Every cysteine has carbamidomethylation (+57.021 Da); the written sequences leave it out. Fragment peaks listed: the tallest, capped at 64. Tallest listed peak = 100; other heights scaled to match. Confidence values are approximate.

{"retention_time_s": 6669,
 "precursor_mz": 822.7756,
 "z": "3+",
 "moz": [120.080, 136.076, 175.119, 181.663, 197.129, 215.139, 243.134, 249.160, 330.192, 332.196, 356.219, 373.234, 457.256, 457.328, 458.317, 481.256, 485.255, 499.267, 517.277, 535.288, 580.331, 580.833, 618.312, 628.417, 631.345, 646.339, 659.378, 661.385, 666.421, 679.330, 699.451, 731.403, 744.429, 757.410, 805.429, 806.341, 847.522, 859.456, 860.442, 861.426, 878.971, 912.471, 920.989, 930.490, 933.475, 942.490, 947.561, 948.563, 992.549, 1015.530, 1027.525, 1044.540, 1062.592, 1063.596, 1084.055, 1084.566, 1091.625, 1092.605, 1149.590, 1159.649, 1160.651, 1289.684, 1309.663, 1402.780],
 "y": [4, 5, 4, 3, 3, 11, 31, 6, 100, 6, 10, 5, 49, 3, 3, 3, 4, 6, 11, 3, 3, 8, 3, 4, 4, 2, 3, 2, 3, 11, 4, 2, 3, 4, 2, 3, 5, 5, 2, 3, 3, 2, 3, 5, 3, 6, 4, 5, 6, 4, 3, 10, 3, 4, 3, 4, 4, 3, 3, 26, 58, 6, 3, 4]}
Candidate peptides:
  YIPLHTPAVVMSINADLADINAK (prob. 0.90)
Modifications: none
Molecular formula: C111H180N28O33S
Monoisotopic mass: 2465.2988 Da
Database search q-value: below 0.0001
Protein's organism: Mycobacterium tuberculosis
Observed mass: 2465.305 Da
Order taken from the database: Y1-V9, M11-I13, A18-I20, N21-K23
Peak assignments: 136.076 [imm Y] | 249.160 [a(2)] | 332.196 [y(3)] | 631.345 [y(6)] | 646.339 [b(12)-H2O++] | 744.429 [y(7)] | 859.456 [y(8)] | 912.471 [y(9)-H2O] | 930.490 [y(9)] | 992.549 [b(9)] | 1027.525 [y(10)-NH3] | 1044.540 [y(10)] | 1091.625 [b(10)]

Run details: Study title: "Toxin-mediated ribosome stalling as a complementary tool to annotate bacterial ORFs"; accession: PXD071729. The sample was obtained from Mycobacterium tuberculosis H37Rv. Protein cleavage by trypsin. The data come from Orbitrap Eclipse.